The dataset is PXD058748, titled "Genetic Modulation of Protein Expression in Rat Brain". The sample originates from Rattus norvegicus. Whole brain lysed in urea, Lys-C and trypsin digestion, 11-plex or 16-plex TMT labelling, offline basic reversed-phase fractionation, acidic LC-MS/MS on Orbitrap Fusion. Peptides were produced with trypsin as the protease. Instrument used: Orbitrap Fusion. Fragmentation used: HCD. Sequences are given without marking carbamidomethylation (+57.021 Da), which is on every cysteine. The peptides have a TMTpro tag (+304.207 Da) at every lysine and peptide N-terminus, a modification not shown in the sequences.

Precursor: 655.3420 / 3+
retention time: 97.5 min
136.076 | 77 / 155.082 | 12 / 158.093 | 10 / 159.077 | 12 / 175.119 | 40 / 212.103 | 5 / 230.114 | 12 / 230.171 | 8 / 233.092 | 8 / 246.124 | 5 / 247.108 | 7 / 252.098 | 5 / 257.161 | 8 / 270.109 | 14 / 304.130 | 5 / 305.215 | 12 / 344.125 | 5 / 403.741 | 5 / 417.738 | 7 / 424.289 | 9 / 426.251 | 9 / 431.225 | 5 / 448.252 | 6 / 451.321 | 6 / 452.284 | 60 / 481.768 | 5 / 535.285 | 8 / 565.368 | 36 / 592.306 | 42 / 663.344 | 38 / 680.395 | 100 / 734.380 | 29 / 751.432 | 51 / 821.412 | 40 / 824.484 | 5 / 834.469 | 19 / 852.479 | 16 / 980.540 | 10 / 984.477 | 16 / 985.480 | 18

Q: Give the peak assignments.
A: 175.12 y(1) +R | 448.25 y(4) +SSV | 535.29 y(5) +S | 592.31 y(6) +G | 663.34 y(7) +A | 734.38 y(8) +A | 821.41 y(9) +S | 984.48 y(10) +Y | 452.28 b(1) +F | 565.37 b(2) +L | 680.40 b(3) +D | 751.43 b(4) +A | 852.48 b(5) +T | 980.54 b(6) +Q | 158.09 y(1)-NH3 | 257.16 y(2)-NH3 | 431.23 y(4)-NH3 | 834.47 b(5)-H2O | 424.29 a(1) | 824.48 a(5) | 159.08 internal SA | 212.10 internal TQ-H2O | 230.11 internal TQ | 136.08 Y immonium | 305.22 cleaved tag | 985.48 y(10)+i

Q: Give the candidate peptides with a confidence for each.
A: FLDATQYSAAGSSSVR [confident, 99%]